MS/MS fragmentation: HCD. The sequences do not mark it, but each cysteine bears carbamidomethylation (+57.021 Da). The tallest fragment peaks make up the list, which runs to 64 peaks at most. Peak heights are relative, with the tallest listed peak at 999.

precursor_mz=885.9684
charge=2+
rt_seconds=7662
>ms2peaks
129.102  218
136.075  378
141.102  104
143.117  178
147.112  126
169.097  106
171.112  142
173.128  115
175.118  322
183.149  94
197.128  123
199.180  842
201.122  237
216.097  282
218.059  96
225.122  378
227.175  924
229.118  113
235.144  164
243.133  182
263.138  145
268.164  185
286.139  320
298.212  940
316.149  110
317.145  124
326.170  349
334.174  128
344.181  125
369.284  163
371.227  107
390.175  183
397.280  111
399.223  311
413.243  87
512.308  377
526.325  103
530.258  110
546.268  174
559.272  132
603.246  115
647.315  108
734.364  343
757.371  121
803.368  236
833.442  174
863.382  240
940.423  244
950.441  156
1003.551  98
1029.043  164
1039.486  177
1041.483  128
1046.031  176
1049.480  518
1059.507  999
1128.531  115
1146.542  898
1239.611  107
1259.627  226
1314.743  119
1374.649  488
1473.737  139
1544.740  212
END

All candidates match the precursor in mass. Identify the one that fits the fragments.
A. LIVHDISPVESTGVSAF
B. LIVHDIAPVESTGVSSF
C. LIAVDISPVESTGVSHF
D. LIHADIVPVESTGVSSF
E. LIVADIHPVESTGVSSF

Answer: C
Count of matched b and y ions: 2 for A, 2 for B, 15 for C, 2 for D and 7 for E.

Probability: 99%
Ions assigned: y3 at 390.175, y5 at 546.268, y6 at 647.315, y8 at 863.382, y10 at 1059.507, y10^2 at 530.258, y11 at 1146.542, y12 at 1259.627, y13 at 1374.649, y14 at 1473.737, y15 at 1544.740, b2 at 227.175, b3 at 298.212, b4 at 397.280, b5 at 512.308, y10-H2O at 1041.483, y11-H2O at 1128.531, a2 at 199.180, a4 at 369.284, AV-CO internal at 143.117, AV internal at 171.112, IS-CO internal at 173.128, PV internal at 197.128, IS internal at 201.122, DI internal at 229.118, AVD internal at 286.139, DIS internal at 316.149, PVE internal at 326.170, IAVD internal at 399.223